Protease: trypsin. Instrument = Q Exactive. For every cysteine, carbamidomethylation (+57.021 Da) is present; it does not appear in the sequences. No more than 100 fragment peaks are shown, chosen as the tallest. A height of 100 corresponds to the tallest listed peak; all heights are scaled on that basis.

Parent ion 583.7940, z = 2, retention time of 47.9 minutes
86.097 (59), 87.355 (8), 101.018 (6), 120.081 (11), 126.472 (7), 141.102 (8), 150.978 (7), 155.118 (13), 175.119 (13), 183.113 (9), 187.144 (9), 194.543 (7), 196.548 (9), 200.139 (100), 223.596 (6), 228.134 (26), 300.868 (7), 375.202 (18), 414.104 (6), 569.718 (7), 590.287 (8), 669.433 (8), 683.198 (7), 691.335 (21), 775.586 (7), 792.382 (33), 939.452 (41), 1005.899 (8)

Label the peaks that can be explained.
a2 (200.139); Imm-L/I (86.097); y8 (939.452); y7 (792.382); b2 (228.134); y6 (691.335); b3 (375.202); y1 (175.119); Imm-F (120.081); y5 (590.287)

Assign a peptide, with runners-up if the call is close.
1. NIFTTAQSER 99%

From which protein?
Sulfotransferase (LOC115575714, A0A671Z0V4), residues 271 to 280.

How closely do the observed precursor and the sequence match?
The theoretical value, m/z 583.7937, yields a relative error of +0.6 ppm.